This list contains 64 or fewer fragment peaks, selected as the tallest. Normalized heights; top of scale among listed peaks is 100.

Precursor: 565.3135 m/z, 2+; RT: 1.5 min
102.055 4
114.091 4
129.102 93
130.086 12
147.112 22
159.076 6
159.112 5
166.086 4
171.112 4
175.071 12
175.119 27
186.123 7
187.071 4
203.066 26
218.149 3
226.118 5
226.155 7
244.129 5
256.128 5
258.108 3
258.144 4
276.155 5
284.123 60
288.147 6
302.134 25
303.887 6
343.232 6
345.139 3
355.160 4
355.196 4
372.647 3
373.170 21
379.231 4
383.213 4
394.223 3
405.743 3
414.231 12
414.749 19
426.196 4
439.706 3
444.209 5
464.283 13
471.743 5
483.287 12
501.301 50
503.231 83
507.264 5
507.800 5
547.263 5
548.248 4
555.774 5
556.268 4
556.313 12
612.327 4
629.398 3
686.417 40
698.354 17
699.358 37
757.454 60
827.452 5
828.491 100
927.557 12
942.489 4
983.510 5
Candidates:
1. DSVAAGKPKEK (confident)
Mods: none | Elemental formula: C48H84N14O17 | Calculated mass: 1128.6139 Da | Precursor error: -1.3 ppm | Bond coverage: 9 of 10 | Organism: Homo sapiens | Order taken from the database: P8-K9
Fragment ions:
102.06 → imm(E)
129.10 → y1-H2O
130.09 → y1-NH3
147.11 → y1
171.11 → internal VA
175.07 → a2
186.12 → internal GK
203.07 → b2
226.16 → internal KP
258.14 → y2-H2O
276.16 → y2
284.12 → b3-H2O
302.13 → b3
355.16 → b4-H2O
355.20 → internal PKE
373.17 → b4
379.23 → y7^2
405.74 → y8-H2O^2
414.75 → y8^2
426.20 → b5-H2O
444.21 → b5
464.28 → y9^2
483.29 → y4-H2O
501.30 → y4
507.80 → y10^2
629.40 → y5
686.42 → y6
757.45 → y7
828.49 → y8
927.56 → y9
983.51 → b10

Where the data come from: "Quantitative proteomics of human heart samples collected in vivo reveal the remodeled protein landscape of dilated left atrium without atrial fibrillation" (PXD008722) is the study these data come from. Taxon: Homo sapiens. Digestion protease: trypsin. Mass spectrometer Q Exactive, fragmentation HCD.